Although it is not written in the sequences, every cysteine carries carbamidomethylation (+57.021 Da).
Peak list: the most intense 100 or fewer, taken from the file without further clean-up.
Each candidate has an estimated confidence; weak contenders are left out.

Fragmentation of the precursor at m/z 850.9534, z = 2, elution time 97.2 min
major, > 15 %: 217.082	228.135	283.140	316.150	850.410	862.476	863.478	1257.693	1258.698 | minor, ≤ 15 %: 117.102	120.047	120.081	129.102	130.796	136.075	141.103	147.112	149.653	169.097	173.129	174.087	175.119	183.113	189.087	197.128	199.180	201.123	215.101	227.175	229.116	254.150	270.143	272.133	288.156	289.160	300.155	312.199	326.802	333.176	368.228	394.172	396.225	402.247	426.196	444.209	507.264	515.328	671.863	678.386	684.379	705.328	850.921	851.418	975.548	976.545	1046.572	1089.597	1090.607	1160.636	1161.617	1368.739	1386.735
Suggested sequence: TDVQPANLPSYLLNR 99%
Intensity explained: 79%
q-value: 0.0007
Neutral mass: 1699.892 Da
Ion assignments: 1257.693 y11; 862.476 y7; 1258.698 y11 isotope; 217.082 b2; 863.478 y7 isotope; 316.150 b3; 283.140 internal-PAN; 228.135 internal-VQ; 136.075 Y immonium; 175.119 y1; 1089.597 y9; 975.548 y8; 1160.636 y10; 684.379 y12-H2O++; 169.097 internal-PA; 515.328 y4; 396.225 internal-VQPA; 976.545 y8 isotope; 189.087 a2; 227.175 internal-LL; 288.156 a3; 678.386 y5; 1368.739 y12-NH3; 141.103 internal-PA-CO; 1090.607 y9 isotope; 215.101 internal-DV; 426.196 b4-H2O; 199.180 internal-LL-CO; 272.133 y2-NH3; 402.247 y3; 444.209 b4

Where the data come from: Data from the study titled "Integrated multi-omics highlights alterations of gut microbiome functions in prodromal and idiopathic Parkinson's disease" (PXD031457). Conditions of this sample: organism: human gut metagenome; material: feces. Protease for the digest: trypsin. MS instrument: Q Exactive HF.